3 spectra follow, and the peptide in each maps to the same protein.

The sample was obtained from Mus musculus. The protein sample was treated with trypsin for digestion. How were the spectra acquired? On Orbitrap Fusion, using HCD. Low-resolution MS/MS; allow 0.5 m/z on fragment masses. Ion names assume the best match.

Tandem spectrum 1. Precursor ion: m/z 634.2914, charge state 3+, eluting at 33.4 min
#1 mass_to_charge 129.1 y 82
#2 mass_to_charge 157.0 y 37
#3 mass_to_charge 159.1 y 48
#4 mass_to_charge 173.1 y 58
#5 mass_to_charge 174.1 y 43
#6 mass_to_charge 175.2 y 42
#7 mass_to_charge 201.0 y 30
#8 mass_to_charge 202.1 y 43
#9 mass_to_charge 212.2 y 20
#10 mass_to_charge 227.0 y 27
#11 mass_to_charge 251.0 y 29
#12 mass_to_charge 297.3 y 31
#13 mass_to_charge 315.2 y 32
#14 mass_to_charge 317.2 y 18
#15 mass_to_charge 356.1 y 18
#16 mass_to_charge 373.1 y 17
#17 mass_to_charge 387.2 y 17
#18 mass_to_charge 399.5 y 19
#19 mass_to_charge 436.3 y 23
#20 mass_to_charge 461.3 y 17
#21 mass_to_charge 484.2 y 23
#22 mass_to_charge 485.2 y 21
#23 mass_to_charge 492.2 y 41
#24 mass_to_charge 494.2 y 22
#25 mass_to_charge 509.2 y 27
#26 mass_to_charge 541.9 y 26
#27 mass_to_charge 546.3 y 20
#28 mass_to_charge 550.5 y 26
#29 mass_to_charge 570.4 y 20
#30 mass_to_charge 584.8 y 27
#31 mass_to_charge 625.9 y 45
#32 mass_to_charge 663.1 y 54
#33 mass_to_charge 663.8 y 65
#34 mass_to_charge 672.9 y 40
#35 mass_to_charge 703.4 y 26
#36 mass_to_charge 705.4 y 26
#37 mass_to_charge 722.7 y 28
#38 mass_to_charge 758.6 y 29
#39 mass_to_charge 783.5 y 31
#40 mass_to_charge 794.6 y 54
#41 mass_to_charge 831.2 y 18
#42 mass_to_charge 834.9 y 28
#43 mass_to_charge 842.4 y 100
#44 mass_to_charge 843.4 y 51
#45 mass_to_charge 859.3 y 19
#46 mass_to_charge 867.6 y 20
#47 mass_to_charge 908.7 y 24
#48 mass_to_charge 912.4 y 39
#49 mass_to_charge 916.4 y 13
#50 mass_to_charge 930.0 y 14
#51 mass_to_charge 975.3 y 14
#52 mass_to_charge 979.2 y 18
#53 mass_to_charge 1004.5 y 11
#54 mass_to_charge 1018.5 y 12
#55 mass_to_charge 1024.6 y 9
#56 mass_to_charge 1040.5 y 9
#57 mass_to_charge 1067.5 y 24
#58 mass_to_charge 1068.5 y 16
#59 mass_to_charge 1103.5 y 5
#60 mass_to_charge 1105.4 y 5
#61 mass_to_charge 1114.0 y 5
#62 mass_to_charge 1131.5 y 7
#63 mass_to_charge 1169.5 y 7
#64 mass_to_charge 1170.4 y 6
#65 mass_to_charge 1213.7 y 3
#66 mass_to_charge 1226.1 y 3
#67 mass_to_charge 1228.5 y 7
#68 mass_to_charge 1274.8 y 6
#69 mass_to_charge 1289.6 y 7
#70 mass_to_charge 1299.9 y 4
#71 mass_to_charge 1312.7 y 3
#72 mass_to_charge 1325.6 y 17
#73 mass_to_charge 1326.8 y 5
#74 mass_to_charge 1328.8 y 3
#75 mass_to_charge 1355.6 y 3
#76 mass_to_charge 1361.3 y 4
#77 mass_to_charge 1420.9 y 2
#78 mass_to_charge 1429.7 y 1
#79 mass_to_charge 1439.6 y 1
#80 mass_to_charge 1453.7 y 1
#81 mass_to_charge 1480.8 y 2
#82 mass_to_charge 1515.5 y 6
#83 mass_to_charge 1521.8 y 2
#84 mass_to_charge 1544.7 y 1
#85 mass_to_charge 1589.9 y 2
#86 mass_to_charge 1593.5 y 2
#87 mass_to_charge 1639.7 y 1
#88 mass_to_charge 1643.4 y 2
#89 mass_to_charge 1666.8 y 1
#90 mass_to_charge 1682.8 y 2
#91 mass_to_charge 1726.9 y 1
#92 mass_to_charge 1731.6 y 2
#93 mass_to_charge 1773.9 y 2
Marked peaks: 509.2 is y4 | 842.4 is y7 +PHV | 550.5 is y9^2 +EQ | 1228.5 is y10 +E | 1325.6 is y11 +P | 663.8 is y11^2 | 1515.5 is y13 +SC | 758.6 is y13^2 | 202.1 is b2 +NS | 315.2 is b3 +I | 492.2 is y4-NH3 | 1682.8 is y15-NH3 | 843.4 is y7+i | 1326.8 is y11+i
Assignment: NSIASCPEEQPHVGNYR (confidence 0.99)

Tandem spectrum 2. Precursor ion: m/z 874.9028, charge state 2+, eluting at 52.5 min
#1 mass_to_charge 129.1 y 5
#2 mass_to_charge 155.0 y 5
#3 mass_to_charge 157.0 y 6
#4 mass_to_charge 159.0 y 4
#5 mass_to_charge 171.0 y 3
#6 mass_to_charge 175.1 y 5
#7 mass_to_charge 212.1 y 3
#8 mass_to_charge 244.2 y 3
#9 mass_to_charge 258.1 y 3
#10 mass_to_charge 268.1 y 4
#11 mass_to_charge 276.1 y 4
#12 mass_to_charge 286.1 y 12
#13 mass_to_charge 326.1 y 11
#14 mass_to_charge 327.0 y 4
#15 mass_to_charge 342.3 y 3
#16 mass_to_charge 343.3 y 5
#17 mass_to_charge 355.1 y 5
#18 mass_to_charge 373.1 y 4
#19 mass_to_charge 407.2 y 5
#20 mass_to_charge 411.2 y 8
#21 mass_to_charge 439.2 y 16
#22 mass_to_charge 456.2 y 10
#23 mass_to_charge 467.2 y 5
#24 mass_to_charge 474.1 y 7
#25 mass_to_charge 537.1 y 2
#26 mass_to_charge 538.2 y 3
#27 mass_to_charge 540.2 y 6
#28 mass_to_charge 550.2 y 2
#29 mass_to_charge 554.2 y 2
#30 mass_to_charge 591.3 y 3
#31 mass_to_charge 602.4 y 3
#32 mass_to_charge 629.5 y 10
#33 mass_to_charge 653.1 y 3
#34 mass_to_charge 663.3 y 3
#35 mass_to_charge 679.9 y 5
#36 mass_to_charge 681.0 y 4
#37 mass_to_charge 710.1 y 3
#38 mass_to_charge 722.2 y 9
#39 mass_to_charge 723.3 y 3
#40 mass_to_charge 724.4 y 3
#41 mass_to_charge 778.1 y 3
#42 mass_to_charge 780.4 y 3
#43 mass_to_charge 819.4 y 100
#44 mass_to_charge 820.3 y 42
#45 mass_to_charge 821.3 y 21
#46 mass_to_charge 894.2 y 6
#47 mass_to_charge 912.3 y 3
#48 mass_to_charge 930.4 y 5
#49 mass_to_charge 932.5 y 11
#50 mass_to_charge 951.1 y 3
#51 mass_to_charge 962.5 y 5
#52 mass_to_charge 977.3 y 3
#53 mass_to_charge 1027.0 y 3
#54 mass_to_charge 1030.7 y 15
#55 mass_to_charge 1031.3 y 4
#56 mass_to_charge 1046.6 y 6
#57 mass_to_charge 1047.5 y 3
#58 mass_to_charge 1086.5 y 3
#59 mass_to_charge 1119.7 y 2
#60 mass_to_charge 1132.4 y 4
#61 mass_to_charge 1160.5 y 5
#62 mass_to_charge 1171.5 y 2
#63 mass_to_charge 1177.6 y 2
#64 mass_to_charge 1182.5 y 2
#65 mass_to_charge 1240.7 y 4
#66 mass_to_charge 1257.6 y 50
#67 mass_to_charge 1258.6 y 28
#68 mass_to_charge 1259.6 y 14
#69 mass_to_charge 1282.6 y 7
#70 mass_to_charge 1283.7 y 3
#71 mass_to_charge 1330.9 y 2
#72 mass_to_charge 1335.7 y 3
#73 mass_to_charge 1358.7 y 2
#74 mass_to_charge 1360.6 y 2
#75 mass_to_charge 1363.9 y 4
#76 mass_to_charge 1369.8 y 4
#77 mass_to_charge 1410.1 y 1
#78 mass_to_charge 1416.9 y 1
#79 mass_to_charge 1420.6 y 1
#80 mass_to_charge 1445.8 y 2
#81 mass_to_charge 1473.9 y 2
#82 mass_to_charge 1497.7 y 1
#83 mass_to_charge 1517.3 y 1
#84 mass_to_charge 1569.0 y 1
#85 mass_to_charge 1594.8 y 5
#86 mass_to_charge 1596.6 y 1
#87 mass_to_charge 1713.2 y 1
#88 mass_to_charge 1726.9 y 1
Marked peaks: 407.2 is y3 +MTR | 538.2 is y4 +M | 722.2 is y6 +PS | 819.4 is y7 +P | 932.5 is y8 +L | 1046.6 is y9 +N | 1160.5 is y10 +N | 1257.6 is y11 +P | 629.5 is y11^2 | 1358.7 is y12 +T | 679.9 is y12^2 | 1445.8 is y13 +S | 930.4 is b9 | 157.0 is y1-H2O | 258.1 is y2-H2O | 1240.7 is y11-NH3 | 286.1 is b3-H2O | 373.1 is b4-H2O | 912.3 is b9-H2O | 820.3 is y7+i | 1047.5 is y9+i | 1258.6 is y11+i
Assignment: DSTSTPNNLPPSMMTR (confidence 0.99)

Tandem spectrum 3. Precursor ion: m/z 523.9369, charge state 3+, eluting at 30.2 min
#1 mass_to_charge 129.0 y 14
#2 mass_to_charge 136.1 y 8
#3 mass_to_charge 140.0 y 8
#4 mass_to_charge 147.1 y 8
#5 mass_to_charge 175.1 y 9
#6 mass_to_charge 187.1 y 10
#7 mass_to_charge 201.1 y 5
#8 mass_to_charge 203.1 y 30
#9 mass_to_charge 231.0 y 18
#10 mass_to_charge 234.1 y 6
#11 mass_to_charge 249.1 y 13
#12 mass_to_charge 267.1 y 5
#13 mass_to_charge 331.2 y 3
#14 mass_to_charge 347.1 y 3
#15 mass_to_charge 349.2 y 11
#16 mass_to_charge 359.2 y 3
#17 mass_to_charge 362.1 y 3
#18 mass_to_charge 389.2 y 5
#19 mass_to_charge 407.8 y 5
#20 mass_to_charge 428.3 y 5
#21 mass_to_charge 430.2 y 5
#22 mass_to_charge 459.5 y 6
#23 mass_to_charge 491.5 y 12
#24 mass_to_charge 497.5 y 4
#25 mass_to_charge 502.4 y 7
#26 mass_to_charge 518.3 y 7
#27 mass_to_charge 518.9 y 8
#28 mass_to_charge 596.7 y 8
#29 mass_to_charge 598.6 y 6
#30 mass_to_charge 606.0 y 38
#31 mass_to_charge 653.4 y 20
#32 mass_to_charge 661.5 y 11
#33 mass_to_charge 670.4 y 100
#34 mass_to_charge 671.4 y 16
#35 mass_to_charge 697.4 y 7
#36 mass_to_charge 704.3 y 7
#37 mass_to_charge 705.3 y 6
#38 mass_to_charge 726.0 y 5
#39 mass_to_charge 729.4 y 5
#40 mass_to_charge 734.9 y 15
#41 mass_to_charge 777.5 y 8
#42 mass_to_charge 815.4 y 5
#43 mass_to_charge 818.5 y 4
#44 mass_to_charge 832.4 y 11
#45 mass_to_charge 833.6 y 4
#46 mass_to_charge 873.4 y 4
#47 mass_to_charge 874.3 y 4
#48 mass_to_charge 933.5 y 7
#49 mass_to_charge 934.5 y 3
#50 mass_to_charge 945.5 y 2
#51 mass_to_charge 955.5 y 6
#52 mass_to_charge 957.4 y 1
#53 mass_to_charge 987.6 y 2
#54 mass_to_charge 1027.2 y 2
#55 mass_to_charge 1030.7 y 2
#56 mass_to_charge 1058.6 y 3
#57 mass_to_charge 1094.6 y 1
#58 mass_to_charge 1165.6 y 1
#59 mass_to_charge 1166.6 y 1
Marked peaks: 175.1 is y1 +R | 359.2 is y3 +LA | 430.2 is y4 +A | 697.4 is y7 +PGL | 349.2 is y7^2 | 491.5 is y10^2 +RGA | 606.0 is y13^2 +GGD | 670.4 is y14^2 +E | 734.9 is y15^2 +E | 231.0 is b2 +TE | 873.4 is b9 | 661.5 is y14-H2O^2 | 203.1 is a2
Assignment: TEEGGDRGAPGLALAR (confidence 0.99)

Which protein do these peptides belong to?
MAP/microtubule affinity-regulating kinase 4 (Mark4, Q8CIP4).

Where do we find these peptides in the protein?
NSIASCPEEQPHVGNYR (44-60), TEEGGDRGAPGLALAR (371-386), DSTSTPNNLPPSMMTR (493-508).

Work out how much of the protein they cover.
Together they cover 49 out of 752 residues (7%).